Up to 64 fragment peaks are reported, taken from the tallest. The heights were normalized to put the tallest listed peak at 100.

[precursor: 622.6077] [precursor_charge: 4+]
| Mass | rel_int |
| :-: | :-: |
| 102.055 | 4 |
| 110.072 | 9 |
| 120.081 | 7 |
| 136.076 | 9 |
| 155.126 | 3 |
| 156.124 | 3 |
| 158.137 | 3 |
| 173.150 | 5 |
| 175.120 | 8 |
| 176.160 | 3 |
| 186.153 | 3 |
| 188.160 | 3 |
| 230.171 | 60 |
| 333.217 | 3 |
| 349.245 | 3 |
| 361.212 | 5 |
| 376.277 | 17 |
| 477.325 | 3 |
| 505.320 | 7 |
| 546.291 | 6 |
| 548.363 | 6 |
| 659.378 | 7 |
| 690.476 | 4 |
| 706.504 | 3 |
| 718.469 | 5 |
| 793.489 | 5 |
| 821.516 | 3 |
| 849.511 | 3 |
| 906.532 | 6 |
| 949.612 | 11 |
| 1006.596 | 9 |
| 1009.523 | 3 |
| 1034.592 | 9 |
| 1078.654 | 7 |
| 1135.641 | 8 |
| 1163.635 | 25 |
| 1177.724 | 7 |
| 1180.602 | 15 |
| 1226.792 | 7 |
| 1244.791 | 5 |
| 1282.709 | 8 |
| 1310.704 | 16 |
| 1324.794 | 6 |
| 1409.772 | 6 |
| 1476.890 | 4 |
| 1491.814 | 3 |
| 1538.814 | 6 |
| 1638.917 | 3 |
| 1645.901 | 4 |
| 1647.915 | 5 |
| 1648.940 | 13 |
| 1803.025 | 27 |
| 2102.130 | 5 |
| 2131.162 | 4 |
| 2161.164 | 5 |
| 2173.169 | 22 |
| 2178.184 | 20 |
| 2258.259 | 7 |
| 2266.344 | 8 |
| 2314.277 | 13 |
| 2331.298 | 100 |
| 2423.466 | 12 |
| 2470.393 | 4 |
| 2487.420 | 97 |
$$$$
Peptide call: [TMT6plex]-MK[TMT6plex]MGQEFVESK[TMT6plex]EK[TMT6plex]
How sure: very high
Alternative assignments: none found
PTMs: a TMT 6/10/11-plex tag on the N-terminus, a TMT 6/10/11-plex tag on K2, a TMT 6/10/11-plex tag on K11 and a TMT 6/10/11-plex tag on K13
Calculated monoisotopic mass: 2486.4048 Da
Precursor mass error: -1.3 ppm
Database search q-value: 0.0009
Protein's organism: Homo sapiens
Measured neutral mass: 2486.402 Da
Peak labels: 376.277 is y1, 505.320 is y2, 949.612 is y4, 1078.654 is y5, 1177.724 is y6, 1324.794 is y7, 1638.917 is y10, 361.212 is b1, 718.469 is b2, 849.511 is b3, 906.532 is b4, 1034.592 is b5, 1163.635 is b6, 1310.704 is b7, 1409.772 is b8, 1538.814 is b9, 333.217 is a1, 690.476 is a2, 821.516 is a3, 1006.596 is a5, 1135.641 is a6, 1282.709 is a7, 2487.420 is parent, 102.055 is imm E, 120.081 is imm F, 230.171 is tag ion

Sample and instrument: The sample was prepared from Homo sapiens. Conditions of this sample: strain: iPSC line with NKX2-1 GFP and SFTPC tdTomato reporters; material: iPSC-derived alveolar epithelial type 2 cells; genotype: doxycycline-inducible KRAS G12D in AAVS1; extract: whole proteome; tmt mix: doxycycline vs vehicle. Protease: trypsin. Tandem mass spectra were obtained on Q Exactive HF-X. These are deconvoluted peaks, so an ion of higher charge, the precursor included, can appear at its 1+ m/z.